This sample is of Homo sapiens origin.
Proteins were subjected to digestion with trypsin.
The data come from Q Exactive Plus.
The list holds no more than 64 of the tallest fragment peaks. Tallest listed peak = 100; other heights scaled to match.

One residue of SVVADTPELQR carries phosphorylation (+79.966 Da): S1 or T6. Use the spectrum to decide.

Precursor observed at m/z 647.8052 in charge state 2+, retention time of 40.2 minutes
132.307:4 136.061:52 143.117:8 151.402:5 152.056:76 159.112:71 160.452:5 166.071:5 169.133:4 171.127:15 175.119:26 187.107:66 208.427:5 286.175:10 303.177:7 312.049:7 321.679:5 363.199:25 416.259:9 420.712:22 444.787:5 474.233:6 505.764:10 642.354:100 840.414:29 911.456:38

Assigned site T6: SVVADT[Phospho]PELQR. When tested against b2 at 187.107 and b3 at 286.175, the placement at T6 holds and the placement at S1 does not.

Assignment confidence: 99%
Peak labels:
m/z 159.11: a2
m/z 175.12: y1
m/z 187.11: b2
m/z 286.18: b3
m/z 303.18: y2
m/z 321.68: y5++
m/z 363.20: y6-H3PO4++
m/z 416.26: y3
m/z 420.71: y7-H3PO4++
m/z 505.76: y9-H3PO4++
m/z 642.35: y5
m/z 840.41: y7-H3PO4
m/z 911.46: y8-H3PO4